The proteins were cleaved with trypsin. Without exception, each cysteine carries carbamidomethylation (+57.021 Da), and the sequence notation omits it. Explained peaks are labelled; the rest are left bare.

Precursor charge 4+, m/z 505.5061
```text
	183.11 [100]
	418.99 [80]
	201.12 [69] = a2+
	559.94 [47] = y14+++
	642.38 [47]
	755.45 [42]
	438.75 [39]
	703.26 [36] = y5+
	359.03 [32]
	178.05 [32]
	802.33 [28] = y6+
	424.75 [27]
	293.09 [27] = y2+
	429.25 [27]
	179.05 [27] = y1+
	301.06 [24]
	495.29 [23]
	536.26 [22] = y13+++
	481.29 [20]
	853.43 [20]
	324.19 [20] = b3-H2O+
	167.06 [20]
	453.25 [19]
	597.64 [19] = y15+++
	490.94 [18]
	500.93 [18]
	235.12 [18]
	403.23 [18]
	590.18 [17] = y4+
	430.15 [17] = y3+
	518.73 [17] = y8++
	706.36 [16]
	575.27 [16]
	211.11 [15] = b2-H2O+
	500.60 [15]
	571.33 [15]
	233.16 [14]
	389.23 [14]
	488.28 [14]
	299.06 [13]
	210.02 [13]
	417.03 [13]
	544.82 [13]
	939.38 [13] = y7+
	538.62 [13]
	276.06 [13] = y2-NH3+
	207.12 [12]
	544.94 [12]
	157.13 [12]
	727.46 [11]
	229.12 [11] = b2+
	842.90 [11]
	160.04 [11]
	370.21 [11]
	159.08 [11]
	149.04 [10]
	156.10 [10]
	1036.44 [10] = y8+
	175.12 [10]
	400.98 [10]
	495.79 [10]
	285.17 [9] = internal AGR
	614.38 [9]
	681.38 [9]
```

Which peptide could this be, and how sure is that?
EVLAGRPLFPHVLCHNC [confident]